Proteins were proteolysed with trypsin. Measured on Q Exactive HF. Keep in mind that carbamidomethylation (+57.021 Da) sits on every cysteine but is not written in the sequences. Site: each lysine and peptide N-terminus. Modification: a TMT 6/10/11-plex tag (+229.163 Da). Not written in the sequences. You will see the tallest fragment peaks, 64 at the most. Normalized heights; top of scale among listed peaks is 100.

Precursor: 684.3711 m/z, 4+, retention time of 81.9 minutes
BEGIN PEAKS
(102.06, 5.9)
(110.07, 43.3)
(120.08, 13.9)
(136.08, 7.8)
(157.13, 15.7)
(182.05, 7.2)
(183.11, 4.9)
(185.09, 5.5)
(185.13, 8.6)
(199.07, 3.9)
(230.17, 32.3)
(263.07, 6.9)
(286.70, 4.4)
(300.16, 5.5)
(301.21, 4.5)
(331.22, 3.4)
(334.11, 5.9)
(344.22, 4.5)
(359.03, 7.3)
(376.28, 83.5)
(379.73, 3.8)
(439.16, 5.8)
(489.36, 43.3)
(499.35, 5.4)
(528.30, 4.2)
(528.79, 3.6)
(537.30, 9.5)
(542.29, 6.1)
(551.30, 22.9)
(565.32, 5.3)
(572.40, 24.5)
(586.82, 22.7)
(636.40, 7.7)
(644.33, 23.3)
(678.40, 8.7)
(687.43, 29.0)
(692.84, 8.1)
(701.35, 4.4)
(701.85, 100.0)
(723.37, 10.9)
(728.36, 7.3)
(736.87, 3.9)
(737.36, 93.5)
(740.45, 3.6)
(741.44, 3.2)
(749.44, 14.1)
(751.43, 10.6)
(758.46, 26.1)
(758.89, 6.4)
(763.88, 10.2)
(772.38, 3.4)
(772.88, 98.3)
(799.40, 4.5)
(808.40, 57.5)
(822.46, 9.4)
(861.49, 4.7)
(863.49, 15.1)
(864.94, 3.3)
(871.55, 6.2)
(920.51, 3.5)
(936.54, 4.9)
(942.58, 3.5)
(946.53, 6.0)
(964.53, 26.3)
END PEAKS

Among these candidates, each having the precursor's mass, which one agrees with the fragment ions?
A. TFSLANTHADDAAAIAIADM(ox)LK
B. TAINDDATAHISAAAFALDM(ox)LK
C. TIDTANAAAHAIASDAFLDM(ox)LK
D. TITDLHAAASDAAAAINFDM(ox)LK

Best fit: A
Looking at matched b and y ions, we get 19 for A, 5 for B, 5 for C and 5 for D.

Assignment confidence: high, 99%
Labelled peaks: 376.28: y1; 489.36: y2; 636.40: y3; 751.43: y4; 822.46: y5; 331.22: b1; 565.32: b3; 678.40: b4; 749.44: b5; 863.49: b6; 964.53: b7; 551.30: b8++; 586.82: b9++; 644.33: b10++; 701.85: b11++; 737.36: b12++; 772.88: b13++; 808.40: b14++; 864.94: b15++; 572.40: y3-CH4SO; 687.43: y4-CH4SO; 758.46: y5-CH4SO; 871.55: y6-CH4SO; 942.58: y7-CH4SO; 946.53: b7-H2O; 542.29: b8-H2O++; 692.84: b11-H2O++; 728.36: b12-H2O++; 763.88: b13-H2O++; 799.40: b14-H2O++; 936.54: a7; 157.13: int(LA-CO); 185.13: int(LA); 263.07: int(DM(ox)); 300.16: int(IAD); 334.11: int(ADM(ox)); 439.16: int(HADD); 110.07: H immonium; 120.08: F immonium; 230.17: cleaved tag